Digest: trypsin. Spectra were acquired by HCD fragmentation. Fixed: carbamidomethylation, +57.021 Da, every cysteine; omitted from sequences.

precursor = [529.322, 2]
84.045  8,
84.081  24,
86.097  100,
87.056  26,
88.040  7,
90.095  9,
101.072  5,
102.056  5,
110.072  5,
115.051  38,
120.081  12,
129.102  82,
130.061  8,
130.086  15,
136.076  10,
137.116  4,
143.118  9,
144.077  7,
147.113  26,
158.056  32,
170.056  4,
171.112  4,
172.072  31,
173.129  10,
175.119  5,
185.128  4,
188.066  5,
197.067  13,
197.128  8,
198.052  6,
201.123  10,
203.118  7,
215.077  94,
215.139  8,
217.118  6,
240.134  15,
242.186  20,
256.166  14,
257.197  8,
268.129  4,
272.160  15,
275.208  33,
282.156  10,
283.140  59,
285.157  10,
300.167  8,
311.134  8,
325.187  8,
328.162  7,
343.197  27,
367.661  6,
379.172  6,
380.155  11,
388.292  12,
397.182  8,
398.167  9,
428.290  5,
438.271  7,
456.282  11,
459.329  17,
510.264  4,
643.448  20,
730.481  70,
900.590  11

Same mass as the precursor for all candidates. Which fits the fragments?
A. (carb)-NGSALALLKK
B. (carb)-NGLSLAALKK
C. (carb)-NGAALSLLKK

Answer: B

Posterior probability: 0.99
Annotation: 86.097: immonium L/I; 215.077: b2; 129.102: y1-18; 730.481: y7; 275.208: y2; 158.056: b1; 343.197: internal SLAA; 147.113: y1; 87.056: immonium N; 84.081: immonium K-17; 643.448: y6; 242.186: internal LK; 459.329: y4; 130.086: y1-17; 272.160: internal SLA; 256.166: internal LAA; 197.067: b2-18; 388.292: y3; 900.590: y9; 173.129: internal LS-28; 201.123: internal LS; 143.118: internal GL-28; 398.167: b4-17; 311.134: b3-17; 300.167: a3; 257.197: y2-18; 130.061: a1; 397.182: b4-18; 328.162: b3; 198.052: b2-17; 171.112: internal GL; 185.128: internal LA; 510.264: b5-18